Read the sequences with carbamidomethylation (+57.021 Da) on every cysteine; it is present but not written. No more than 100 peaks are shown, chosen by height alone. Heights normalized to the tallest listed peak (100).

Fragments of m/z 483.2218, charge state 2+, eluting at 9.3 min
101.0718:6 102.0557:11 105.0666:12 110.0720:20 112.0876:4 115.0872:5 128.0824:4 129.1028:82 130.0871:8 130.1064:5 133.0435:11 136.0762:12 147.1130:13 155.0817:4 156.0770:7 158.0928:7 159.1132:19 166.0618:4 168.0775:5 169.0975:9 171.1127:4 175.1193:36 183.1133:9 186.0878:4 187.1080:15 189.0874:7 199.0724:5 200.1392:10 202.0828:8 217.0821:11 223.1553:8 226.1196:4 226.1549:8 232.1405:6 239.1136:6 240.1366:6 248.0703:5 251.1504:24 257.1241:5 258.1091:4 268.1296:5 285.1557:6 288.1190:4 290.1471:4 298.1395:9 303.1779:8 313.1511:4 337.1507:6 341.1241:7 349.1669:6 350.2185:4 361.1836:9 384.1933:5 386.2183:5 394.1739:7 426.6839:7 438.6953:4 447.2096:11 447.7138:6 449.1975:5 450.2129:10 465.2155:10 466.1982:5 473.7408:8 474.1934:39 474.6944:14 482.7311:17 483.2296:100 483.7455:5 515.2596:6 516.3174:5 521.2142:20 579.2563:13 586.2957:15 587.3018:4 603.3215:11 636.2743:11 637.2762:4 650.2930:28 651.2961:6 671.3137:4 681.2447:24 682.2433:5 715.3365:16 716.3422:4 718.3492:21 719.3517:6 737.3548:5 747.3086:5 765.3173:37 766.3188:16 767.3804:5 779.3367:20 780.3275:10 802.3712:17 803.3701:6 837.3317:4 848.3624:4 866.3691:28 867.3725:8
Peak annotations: 175.12: y1, 232.14: y2, 303.18: y3, 450.21: y4, 579.26: y5, 650.29: y6, 779.34: y7, 866.37: y8, 187.11: b2, 158.09: y1-NH3, 386.22: y4-CH4SO, 515.26: y5-CH4SO, 586.30: y6-CH4SO, 715.34: y7-CH4SO, 802.37: y8-CH4SO, 848.36: y8-H2O, 169.10: b2-H2O, 298.14: b3-H2O, 159.11: a2, 288.12: int(SEA), 102.06: E immonium, 112.09: R-NH3 immonium, 587.30: y6-CH4SO isotope, 651.30: y6 isotope, 716.34: y7-CH4SO isotope, 803.37: y8-CH4SO isotope, 867.37: y8 isotope
Top hit: VSEAEM[Oxidation]AGR - near certain
Modified residues: oxidation on M6 | Chemical formula: C37H64N12O16S | Calculated monoisotopic mass: 964.4284 Da | Share of listed intensity explained: 28% | Bond coverage: 8 of 8 | Species: Homo sapiens | Measured neutral mass: 964.429 Da | Residues whose order the peaks leave open: none
Another precursor seems to contribute: QGVCCADR (2+, m/z 483.20): 186.09: b2, 285.16: b3, 290.15: y2, 361.18: y3, 521.21: y4, 681.24: y5, 837.33: y7

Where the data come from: Organism: Homo sapiens. Experimental condition: run type: pooled QC; method: Q Exactive HF-X, label-free data-dependent acquisition, unfractionated. The digest was prepared with trypsin. Fragmentation mode: HCD.